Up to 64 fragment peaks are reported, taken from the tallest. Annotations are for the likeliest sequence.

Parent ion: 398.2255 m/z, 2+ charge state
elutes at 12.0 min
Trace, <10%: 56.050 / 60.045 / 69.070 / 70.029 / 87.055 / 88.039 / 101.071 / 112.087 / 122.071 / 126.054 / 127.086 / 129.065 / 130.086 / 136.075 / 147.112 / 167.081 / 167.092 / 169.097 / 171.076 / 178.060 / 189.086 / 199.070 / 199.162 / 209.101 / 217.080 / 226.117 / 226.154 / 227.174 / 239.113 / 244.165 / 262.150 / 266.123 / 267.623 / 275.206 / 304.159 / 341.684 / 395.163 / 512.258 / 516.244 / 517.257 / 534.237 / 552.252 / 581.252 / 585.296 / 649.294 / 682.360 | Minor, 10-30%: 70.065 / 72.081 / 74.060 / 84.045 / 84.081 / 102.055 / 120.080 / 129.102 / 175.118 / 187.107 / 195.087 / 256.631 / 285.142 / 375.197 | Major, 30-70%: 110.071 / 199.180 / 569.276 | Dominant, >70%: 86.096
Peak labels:
m/z 175.118: y1 +R
m/z 304.159: y2 +E
m/z 375.197: y3 +A
m/z 512.258: y4 +H
m/z 256.631: y4(2+)
m/z 569.276: y5 +G
m/z 285.142: y5(2+)
m/z 682.360: y6 +I
m/z 341.684: y6(2+)
m/z 227.174: b2 +LI
m/z 552.252: y5-17
m/z 199.180: a2
m/z 167.092: int GH-28
m/z 195.087: int GH
m/z 209.101: int HA
m/z 266.123: int GHA
m/z 395.163: int GHAE
m/z 84.045: imm(E-18)
m/z 86.096: imm(L/I)
m/z 102.055: imm(E)
m/z 110.071: imm(H)
m/z 112.087: imm(R-17)
First choice: LIGHAER
Chance of being right: 0.99
Close rivals: none
Mods: none; Molecular formula: C34H58N12O10; Explained intensity: 65%; Bonds covered: 6 of 6; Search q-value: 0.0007; Measured neutral mass: 794.436 Da

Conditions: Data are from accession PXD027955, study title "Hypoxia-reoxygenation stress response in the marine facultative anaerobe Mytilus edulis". Organism: Mytilus edulis. Recorded for this sample: material: digestive gland mitochondria; extract: phosphoprotein enrichment; treatment: normoxic control. The digestion used trypsin. Acquisition was done on Q Exactive.